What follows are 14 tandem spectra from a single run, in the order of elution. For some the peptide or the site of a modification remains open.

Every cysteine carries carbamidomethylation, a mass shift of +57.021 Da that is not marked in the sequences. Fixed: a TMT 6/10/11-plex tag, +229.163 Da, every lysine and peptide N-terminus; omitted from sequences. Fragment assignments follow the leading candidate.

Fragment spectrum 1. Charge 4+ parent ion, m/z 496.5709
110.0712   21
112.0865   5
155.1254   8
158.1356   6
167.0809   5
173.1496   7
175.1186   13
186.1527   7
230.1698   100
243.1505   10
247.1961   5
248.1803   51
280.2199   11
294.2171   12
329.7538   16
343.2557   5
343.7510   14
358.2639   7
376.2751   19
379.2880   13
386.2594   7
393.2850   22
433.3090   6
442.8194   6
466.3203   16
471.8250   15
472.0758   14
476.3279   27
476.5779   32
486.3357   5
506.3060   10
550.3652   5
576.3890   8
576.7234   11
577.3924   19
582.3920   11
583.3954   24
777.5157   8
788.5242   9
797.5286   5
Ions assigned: 376.2751: y1; 466.3203: y4^2; 294.2171: b1^2; 343.7510: b2^2; 393.2850: b3^2; 442.8194: b4^2; 358.2639: y1-H2O; 550.3652: y6-H3PO4^2; 471.8250: p-H3PO4^4; 230.1698: tag ion; 472.0758: p-H3PO4^4 M+1
Likeliest peptide: KVVVS(ph)PTKK selected as M+1 (75%); alternatively KVVVSPT(ph)KK selected as M+1 (20%)
The site of the modification is ambiguous.
Protein: Nucleolin (NCL, P19338)
Measured neutral mass: 1982.254 Da (M+1 peak)

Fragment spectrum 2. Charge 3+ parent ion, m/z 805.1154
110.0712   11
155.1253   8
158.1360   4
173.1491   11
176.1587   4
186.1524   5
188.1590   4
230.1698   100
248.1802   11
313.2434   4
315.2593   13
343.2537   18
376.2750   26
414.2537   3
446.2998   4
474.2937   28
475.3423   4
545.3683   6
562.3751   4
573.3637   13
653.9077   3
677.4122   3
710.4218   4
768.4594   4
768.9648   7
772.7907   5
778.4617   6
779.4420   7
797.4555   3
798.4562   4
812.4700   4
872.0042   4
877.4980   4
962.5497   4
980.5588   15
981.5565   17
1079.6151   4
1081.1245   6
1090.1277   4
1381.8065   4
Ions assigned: 376.2750: y1; 475.3423: y2; 562.3751: y3; 812.4700: y5; 980.5588: y7; 768.4594: y10^2; 343.2537: b1; 474.2937: b2; 573.3637: b3; 710.4218: b4; 962.5497: y7-H2O; 779.4420: b5-H3PO4; 315.2593: a1; 446.2998: a2; 545.3683: a3; 110.0712: immonium H; 230.1698: tag ion; 768.9648: y10^2 M+1; 981.5565: y7 M+1
Likeliest peptide: IMVHS(ph)PTKPASYSVK selected as M+1 (90%); alternatively IMVHSPT(ph)KPASYSVK selected as M+1 (10%)
The site of the modification is ambiguous.
Protein: Deubiquitinase MYSM1 (MYSM1, Q5VVJ2)
Measured neutral mass: 2412.324 Da (M+1 peak)

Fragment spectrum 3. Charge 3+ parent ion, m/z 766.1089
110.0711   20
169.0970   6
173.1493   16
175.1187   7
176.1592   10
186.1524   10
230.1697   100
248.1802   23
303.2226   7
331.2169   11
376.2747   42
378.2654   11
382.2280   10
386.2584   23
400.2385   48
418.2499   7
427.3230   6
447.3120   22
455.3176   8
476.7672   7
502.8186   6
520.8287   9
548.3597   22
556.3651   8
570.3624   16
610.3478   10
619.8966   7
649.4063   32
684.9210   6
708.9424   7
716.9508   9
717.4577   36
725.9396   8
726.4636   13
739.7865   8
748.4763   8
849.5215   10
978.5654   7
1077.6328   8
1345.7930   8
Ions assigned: 376.2747: y1; 447.3120: y2; 548.3597: y3; 649.4063: y4; 748.4763: y5; 849.5215: y6; 978.5654: y7; 1077.6328: y8; 331.2169: b1; 476.7672: b4^2; 610.3478: b7^2; 400.2385: b2-H3PO4; 725.9396: b10-H3PO4^2; 303.2226: a1; 230.1697: tag ion
Likeliest peptide: TS(ph)PKPAVVETVTTAK (98%)
Protein: Methionine--tRNA ligase, cytoplasmic (MARS1, P56192)
Measured neutral mass: 2295.305 Da

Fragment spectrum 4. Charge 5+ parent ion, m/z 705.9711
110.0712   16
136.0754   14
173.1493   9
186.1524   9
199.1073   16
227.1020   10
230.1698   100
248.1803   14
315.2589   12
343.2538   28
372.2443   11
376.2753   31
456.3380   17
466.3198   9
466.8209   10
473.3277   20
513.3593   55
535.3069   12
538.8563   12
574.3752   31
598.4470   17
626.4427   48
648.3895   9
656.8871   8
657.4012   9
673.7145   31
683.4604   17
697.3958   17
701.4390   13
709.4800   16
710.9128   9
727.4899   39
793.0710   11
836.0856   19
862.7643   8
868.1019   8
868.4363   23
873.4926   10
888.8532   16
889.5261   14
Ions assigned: 376.2753: y1; 574.3752: y3; 466.3198: y4^2; 343.2538: b1; 456.3380: b2; 513.3593: b3; 626.4427: b4; 727.4899: b5; 709.4800: b5-H2O; 315.2589: a1; 598.4470: a4; 230.1698: tag ion; 466.8209: y4^2 M+1
Likeliest peptide: LLGLTPPEGGAGDRS(ph)EEEASSTEKPTK selected as M+2 (30%); alternatively LLGLTPPEGGAGDRSEEEAS(ph)STEKPTK selected as M+2 (25%); alternatively LLGLTPPEGGAGDRSEEEASS(ph)TEKPTK selected as M+2 (20%); alternatively LLGLTPPEGGAGDRSEEEASST(ph)EKPTK selected as M+2 (10%)
The site of the modification is ambiguous.
Protein: Nucleolar protein 12 (NOL12, Q9UGY1)
Measured neutral mass: 3524.819 Da (M+2 peak)

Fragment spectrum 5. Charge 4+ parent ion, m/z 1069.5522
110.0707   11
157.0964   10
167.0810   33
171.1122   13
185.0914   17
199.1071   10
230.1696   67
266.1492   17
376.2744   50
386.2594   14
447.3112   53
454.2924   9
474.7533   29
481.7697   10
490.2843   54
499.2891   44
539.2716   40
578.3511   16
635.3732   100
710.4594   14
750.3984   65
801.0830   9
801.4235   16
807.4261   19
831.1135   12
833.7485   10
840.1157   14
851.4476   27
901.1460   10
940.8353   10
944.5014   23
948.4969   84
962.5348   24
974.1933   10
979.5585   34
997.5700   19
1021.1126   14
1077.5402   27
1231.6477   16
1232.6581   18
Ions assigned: 376.2744: y1; 447.3112: y2; 578.3511: y3; 635.3732: y4; 750.3984: y5; 851.4476: y6; 948.4969: y7; 474.7533: y7^2; 1231.6477: y10; 1077.5402: b7; 539.2716: b7^2; 710.4594: b4-H3PO4; 944.5014: b6-H2O; 979.5585: b7-H3PO4; 490.2843: b7-H3PO4^2; 157.0964: internal SP-CO; 167.0810: internal SP-H2O; 171.1122: internal PT-CO; 185.0914: internal SP; 199.1071: internal PT; 230.1696: tag ion; 1232.6581: y10 M+1
Likeliest peptide: RRVS(ph)GPDPKPGSNCSPAQSVLSEVPSVPTN(deam)GMAK (90%)
Protein: Ubiquitin-like modifier-activating enzyme 1 (UBA1, P22314)
Measured neutral mass: 4274.180 Da

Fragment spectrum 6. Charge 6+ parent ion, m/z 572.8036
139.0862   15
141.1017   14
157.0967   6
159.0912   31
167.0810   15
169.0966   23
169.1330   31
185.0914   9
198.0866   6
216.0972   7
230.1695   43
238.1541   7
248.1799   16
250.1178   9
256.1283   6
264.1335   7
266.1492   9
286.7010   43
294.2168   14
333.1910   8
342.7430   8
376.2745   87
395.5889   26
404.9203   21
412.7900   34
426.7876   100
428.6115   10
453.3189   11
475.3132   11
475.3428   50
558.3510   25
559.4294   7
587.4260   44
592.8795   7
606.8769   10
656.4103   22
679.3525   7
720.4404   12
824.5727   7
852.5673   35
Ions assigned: 376.2745: y1; 475.3428: y2; 286.7010: y3^2; 587.4260: b1; 294.2168: b1^2; 342.7430: b2^2; 852.5673: b4; 426.7876: b4^2; 475.3132: b5^2; 558.3510: b7-H3PO4^2; 606.8769: b8-H3PO4^2; 656.4103: b9-H3PO4^2; 720.4404: b10-H3PO4^2; 559.4294: a1; 824.5727: a4; 141.1017: internal PA-CO; 157.0967: internal SP-CO; 167.0810: internal SP-H2O; 169.0966: internal PA; 185.0914: internal SP; 198.0866: internal QS-H2O; 216.0972: internal QS; 266.1492: internal PPA; 159.0912: immonium W; 230.1695: tag ion
Likeliest peptide: KPPAPPS(ph)PVQSQSPSTNWS(ph)PAVPVK selected as M+1 (40%); alternatively KPPAPPS(ph)PVQSQS(ph)PSTNWSPAVPVK selected as M+1 (35%); alternatively KPPAPPS(ph)PVQSQSPS(ph)TNWSPAVPVK selected as M+1 (5%); alternatively KPPAPPS(ph)PVQSQSPST(ph)NWSPAVPVK selected as M+1 (5%); alternatively anything else (15%)
The site of the modification is ambiguous.
Protein: Serine/arginine repetitive matrix protein 1 (SRRM1, Q8IYB3)
Measured neutral mass: 3430.778 Da (M+1 peak)

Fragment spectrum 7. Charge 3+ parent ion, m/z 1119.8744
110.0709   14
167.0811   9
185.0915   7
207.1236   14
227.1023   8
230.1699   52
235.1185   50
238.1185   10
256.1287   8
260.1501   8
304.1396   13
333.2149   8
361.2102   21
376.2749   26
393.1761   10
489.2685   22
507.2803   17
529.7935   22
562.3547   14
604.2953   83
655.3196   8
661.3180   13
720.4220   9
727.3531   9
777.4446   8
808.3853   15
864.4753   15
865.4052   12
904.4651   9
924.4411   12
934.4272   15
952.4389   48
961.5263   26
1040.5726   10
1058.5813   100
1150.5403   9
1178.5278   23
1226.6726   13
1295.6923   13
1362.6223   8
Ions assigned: 376.2749: y1; 562.3547: y2; 720.4220: y4; 777.4446: y5; 864.4753: y6; 961.5263: y7; 1058.5813: y8; 529.7935: y8^2; 1226.6726: y10; 361.2102: b1; 489.2685: b2; 604.2953: b3; 661.3180: b4; 808.3853: b5; 865.4052: b6; 1040.5726: y8-H2O; 1295.6923: y11-H2O; 934.4272: b7-H3PO4; 333.2149: a1; 167.0811: internal PS-H2O; 185.0915: internal PS; 207.1236: internal PH-CO; 227.1023: internal PE; 235.1185: internal PH; 238.1185: internal PGT-H2O; 256.1287: internal PGT; 110.0709: immonium H; 230.1699: tag ion
Likeliest peptide: MQN(deam)GFGS(ph)PEPSLPGTPHSPAPPSGGTWK (90%)
Protein: Zinc finger protein 687 (ZNF687, Q8N1G0)
Measured neutral mass: 3356.601 Da

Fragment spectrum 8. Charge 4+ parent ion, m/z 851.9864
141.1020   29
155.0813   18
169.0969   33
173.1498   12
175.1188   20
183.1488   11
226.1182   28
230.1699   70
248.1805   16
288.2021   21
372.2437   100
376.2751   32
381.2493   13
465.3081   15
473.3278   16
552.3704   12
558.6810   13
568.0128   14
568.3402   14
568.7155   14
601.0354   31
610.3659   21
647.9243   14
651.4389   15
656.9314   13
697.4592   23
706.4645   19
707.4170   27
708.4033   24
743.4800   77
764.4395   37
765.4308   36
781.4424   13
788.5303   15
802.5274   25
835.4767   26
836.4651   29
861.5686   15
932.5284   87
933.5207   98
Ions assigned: 175.1188: y1; 288.2021: y2; 610.3659: y5; 707.4170: y6; 764.4395: y7; 835.4767: y8; 932.5284: y9; 568.0128: b9^3; 601.0354: b10^3; 743.4800: b3-H3PO4; 372.2437: b3-H3PO4^2; 647.9243: b6-H3PO4^2; 697.4592: b7-H3PO4^2; 802.5274: b9-H3PO4^2; 141.1020: internal PA-CO; 155.0813: internal GP; 169.0969: internal PA; 226.1182: internal PQ; 552.3704: internal PPK; 651.4389: internal PPKV; 861.5686: internal PPKVPI; 230.1699: tag ion
Likeliest peptide: SKS(ph)PPKVPIVIQDDSLPAGPPPQIR selected as M+1 (90%); alternatively S(ph)KSPPKVPIVIQDDSLPAGPPPQIR selected as M+1 (5%)
The site of the modification is ambiguous.
Protein: SUZ RNA-binding domain-containing (SZRD1, Q7Z422)
Measured neutral mass: 3403.916 Da (M+1 peak)

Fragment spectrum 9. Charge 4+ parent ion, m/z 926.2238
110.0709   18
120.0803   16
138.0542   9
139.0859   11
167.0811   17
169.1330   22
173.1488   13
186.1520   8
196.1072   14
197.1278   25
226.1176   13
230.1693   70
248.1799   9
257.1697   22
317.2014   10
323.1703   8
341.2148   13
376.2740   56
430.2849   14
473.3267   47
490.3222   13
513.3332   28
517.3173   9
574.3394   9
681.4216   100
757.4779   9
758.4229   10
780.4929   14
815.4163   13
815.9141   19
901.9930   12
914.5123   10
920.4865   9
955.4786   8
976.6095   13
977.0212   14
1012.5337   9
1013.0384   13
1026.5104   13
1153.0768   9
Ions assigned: 376.2740: y1; 513.3332: y2; 257.1697: y2^2; 681.4216: y4; 341.2148: y4^2; 780.4929: y5; 976.6095: y7; 317.2014: b1; 430.2849: b2; 517.3173: b3; 574.3394: b4; 758.4229: b6; 914.5123: b8; 815.4163: b14-H3PO4^2; 920.4865: b16-H3PO4^2; 977.0212: b17-H3PO4^2; 169.1330: internal PV-CO; 197.1278: internal PV; 226.1176: internal PQ; 323.1703: internal PPQ; 110.0709: immonium H; 230.1693: tag ion; 815.9141: b14-H3PO4^2 M+1
Likeliest peptide: SISGPSVGVMEMRS(ph)PLLAGGS(ph)PPQPVVPAHK selected as M+1 (95%)
Protein: Nucleoporin NUP35 (NUP35, Q8NFH5)
Measured neutral mass: 3700.866 Da (M+1 peak)

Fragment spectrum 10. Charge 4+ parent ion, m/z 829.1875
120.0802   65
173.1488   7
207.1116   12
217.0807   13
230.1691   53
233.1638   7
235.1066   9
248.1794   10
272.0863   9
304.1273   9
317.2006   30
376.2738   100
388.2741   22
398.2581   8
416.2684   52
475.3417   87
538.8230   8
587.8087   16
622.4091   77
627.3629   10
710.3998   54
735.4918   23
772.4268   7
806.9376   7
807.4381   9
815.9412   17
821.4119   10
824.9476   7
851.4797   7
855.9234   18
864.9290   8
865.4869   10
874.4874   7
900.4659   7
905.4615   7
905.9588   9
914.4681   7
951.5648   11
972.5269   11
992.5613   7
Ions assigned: 376.2738: y1; 475.3417: y2; 622.4091: y3; 735.4918: y4; 951.5648: y6; 317.2006: b1; 416.2684: b2; 627.3629: b4; 587.8087: b8^2; 821.4119: b12^2; 864.9290: b13^2; 914.4681: b14^2; 398.2581: b2-H2O; 710.3998: b5-H3PO4; 538.8230: b8-H3PO4^2; 772.4268: b12-H3PO4^2; 815.9412: b13-H3PO4^2; 855.9234: b13-H2O^2; 905.4615: b14-H2O^2; 905.9588: b14-NH3^2; 972.5269: b16-H3PO4^2; 388.2741: a2; 207.1116: internal SF-CO; 217.0807: internal SE; 235.1066: internal SF; 120.0802: immonium F; 230.1691: tag ion
Likeliest peptide: SVPNT(ph)PLRPNQQSVVN(deam)SSFSELFVK (55%); alternatively SVPNT(ph)PLRPNQQSVVNSSFSELFVK selected as M+1 (35%)
A deamidated peptide is hard to tell from a heavier isotope of the unmodified one.
Protein: Thyroid receptor-interacting protein 11 (TRIP11, Q15643)
Measured neutral mass: 3312.721 Da

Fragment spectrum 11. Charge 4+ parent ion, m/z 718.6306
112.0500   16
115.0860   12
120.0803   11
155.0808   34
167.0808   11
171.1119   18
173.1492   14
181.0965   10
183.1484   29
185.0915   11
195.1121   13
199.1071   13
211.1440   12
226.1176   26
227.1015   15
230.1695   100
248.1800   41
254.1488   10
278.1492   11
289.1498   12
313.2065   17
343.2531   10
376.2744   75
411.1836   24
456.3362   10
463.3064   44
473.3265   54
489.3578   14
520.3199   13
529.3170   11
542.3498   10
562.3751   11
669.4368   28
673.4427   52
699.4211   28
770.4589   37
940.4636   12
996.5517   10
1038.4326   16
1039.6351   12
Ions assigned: 376.2744: y1; 463.3064: y2; 673.4427: y4; 1039.6351: y8; 520.3199: y8^2; 411.1836: b1; 1038.4326: b6; 940.4636: b6-H3PO4; 254.1488: internal PGV; 230.1695: tag ion
Likeliest peptide: T(ph)PPCCLPQIPGVTTPPTAPLSK selected as M+1 (90%)
Protein: Eukaryotic translation initiation factor 4E-binding protein 3 (EIF4EBP3, O60516)
Measured neutral mass: 2870.493 Da (M+1 peak)

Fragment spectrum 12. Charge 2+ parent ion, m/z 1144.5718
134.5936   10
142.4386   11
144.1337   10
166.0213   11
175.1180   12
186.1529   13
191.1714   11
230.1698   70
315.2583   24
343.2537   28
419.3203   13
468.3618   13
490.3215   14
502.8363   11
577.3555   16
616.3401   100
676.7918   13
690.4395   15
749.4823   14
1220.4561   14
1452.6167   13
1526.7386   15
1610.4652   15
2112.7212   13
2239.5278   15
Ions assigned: 175.1180: y1; 616.3401: y6; 343.2537: b1; 490.3215: b2; 577.3555: b3; 690.4395: b4; 315.2583: a1; 230.1698: tag ion
Likeliest peptide: LFSLS(ph)NPSLSTTN(deam)LSGPSR (80%); alternatively anything else (20%)
Measured neutral mass: 2287.129 Da

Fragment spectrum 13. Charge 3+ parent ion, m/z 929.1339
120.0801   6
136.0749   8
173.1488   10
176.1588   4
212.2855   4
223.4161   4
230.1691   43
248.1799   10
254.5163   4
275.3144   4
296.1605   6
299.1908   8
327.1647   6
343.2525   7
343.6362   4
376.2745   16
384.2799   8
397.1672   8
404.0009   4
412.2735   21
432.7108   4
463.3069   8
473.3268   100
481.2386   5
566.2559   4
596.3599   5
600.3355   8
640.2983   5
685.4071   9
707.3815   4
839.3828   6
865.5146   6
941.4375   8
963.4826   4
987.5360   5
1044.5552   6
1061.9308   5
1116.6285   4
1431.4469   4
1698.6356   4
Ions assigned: 376.2745: y1; 473.3268: y2; 685.4071: y4; 707.3815: y11^2; 397.1672: b1; 412.2735: b2-H3PO4; 596.3599: b4-H3PO4; 839.3828: b5-H2O; 987.5360: b7-H3PO4; 1044.5552: b8-H3PO4; 296.1605: internal PPT; 327.1647: internal PTQ; 120.0801: immonium F; 136.0749: immonium Y; 230.1691: tag ion
Likeliest peptide: S(ph)LPSYLN(deam)GVMPPTQSFAPDPK (90%)
Protein: ERBB receptor feedback inhibitor 1 (ERRFI1, Q9UJM3)
Measured neutral mass: 2784.380 Da

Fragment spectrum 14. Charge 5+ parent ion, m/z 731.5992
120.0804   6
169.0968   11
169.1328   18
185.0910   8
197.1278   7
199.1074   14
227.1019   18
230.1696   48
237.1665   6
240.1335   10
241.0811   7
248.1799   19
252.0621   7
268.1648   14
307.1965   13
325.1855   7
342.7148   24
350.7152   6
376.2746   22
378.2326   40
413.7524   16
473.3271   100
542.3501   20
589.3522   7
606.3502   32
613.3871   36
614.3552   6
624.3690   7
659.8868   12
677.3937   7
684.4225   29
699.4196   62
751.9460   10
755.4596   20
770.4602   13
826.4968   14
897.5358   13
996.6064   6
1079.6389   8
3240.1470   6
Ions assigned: 376.2746: y1; 473.3271: y2; 237.1665: y2^2; 699.4196: y4; 770.4602: y5; 542.3501: b4; 613.3871: b5; 684.4225: b6; 755.4596: b7; 826.4968: b8; 897.5358: b9; 996.6064: b10; 1079.6389: b11-H3PO4; 169.0968: internal PA; 169.1328: internal PV-CO; 197.1278: internal PV; 199.1074: internal EP-CO; 227.1019: internal EP; 240.1335: internal PAA; 268.1648: internal PVA; 230.1696: tag ion
Likeliest peptide: AVAAAAAAAVT(ph)PAAIAAATTTLAQEEPVAAPEPK selected as M+1 (85%); alternatively anything else (15%)
Protein: Serine/arginine repetitive matrix protein 1 (SRRM1, Q8IYB3)
Measured neutral mass: 3652.960 Da (M+1 peak)

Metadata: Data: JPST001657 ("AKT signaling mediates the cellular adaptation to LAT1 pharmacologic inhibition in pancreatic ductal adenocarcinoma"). Species of origin: Homo sapiens. Cleavage enzyme: trypsin. Mass spectrometer: Q Exactive.